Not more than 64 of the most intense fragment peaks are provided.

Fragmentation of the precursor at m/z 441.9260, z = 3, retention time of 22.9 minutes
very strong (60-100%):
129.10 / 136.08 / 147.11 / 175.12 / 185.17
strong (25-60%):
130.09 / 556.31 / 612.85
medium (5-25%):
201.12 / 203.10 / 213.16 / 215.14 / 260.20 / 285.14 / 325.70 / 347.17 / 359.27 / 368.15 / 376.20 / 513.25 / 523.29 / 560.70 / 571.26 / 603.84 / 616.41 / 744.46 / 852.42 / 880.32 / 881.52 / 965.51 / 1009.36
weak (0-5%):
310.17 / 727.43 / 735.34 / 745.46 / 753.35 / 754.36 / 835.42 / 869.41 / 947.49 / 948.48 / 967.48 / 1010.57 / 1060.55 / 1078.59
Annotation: y1 +K (147.11) | y2 +L (260.20) | y3 +V (359.27) | y5 +KE (616.41) | y6 +Q (744.46) | y7 +H (881.52) | y8 +E (1010.57) | y9++ +T (556.31) | y10++ +L (612.85) | b2 +VL (213.16) | b8 (965.51) | y1-H2O (129.10) | y1-NH3 (130.09) | y6-NH3 (727.43) | y10-H2O++ (603.84) | b8-H2O (947.49) | b8-NH3 (948.48) | a2 (185.17) | internal LT (215.14) | internal TEH (368.15)
Call: VLTEHQKEVLK, very high
PTMs: none
Elemental formula: C59H102N16O18
Theoretical neutral mass: 1322.7558 Da
Precursor mass error: +0.3 ppm
Cleavages seen: 9 of 10
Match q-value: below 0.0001
Protein: Telomere-associated protein RIF1 (Rif1, Q6PR54)
Species: Mus musculus
Observed mass: 1322.756 Da

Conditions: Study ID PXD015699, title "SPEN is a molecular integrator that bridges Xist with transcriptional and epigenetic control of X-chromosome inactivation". The sample comes from Mus musculus. Experimental condition: material: nuclear extract; extract: GFP-trap immunoprecipitate. The digesting enzyme was trypsin. The instrument was Q Exactive HF-X, and the fragmentation method was HCD.